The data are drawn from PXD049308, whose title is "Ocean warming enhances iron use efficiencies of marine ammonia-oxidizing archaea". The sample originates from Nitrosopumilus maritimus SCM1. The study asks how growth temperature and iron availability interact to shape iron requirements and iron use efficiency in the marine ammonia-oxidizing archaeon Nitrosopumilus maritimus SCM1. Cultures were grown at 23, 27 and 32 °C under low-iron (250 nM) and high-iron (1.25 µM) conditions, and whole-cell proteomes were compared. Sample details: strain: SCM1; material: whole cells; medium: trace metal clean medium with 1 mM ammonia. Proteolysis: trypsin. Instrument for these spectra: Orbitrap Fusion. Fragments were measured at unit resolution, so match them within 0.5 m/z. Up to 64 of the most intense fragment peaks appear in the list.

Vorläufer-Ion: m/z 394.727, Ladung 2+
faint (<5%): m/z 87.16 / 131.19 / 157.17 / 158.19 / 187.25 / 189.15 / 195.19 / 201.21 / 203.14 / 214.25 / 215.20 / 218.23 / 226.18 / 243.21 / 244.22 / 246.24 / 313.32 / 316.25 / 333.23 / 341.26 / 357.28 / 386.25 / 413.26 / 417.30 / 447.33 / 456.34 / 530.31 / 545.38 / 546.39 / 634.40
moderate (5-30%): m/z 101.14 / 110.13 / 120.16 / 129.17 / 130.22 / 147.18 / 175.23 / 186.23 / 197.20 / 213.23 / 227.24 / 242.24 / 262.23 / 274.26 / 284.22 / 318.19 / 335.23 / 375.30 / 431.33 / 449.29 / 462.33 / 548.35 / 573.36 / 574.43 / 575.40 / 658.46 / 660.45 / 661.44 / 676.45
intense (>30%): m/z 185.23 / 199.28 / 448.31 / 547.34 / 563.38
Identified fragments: 175.23: y1 +R | 335.23: y2 +C(cam) | 448.31: y3 +L | 547.34: y4 +V | 660.45: y5 +L | 129.17: b2 +GA | 242.24: b3 +L | 341.26: b4 +V | 157.17: y1-H2O | 318.19: y2-NH3 | 431.33: y3-NH3 | 530.31: y4-NH3 | 101.14: a2 | 313.32: a4 | 449.29: y3+i | 548.35: y4+i | 661.44: y5+i
Ranked matches:
* GALVLC(cam)R: 0.99
Calculated mass: 787.4374 Da
Bonds covered: 5 of 6
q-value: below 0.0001
Protein: Cobalamin B12-binding domain protein (Nmar_0958, A9A2E3)
Measured neutral mass: 787.439 Da
Order not fixed by the main ion series: G1-A2